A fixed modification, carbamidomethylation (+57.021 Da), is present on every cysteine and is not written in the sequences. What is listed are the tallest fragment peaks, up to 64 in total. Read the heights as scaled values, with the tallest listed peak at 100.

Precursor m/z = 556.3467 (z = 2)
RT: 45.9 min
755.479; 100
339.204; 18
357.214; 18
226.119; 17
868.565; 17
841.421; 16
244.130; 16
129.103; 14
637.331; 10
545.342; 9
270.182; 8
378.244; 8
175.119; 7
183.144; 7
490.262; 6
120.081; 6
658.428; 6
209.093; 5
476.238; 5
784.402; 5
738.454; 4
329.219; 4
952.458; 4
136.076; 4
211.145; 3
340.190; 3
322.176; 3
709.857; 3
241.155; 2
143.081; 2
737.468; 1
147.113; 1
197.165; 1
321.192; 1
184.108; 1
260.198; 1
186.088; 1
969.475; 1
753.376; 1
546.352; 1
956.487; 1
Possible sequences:
- DKLPLGTVLR (confidence 0.99)
Mods: none; Calculated mass: 1110.6761 Da; Share of listed intensity explained: 68%; Protein match: Major facilitator family transporter (BruAb1_1665, Q57BK0)
Fragment ions: y1 (175.119) | y5 (545.342) | y6 (658.428) | y7 (755.479) | y7++ (378.244) | y8 (868.565) | b2 (244.130) | b3 (357.214) | y7-H2O (737.468) | y7-NH3 (738.454) | b2-H2O (226.119) | b3-H2O (339.204) | b3-NH3 (340.190) | a3 (329.219) | int(LP) (211.145)
Probably co-isolated: AAQGFFSVER (2+), giving b2 (143.081) | y4 (490.262) | y5 (637.331) | y6 (784.402) | y7 (841.421) | y8 (969.475)

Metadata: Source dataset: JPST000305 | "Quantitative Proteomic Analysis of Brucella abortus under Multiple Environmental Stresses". Sample origin: Brucella abortus. Recorded for this sample: strain: 104-M; material: cells. The digesting enzyme was trypsin. Mass spectrometer used: Q Exactive.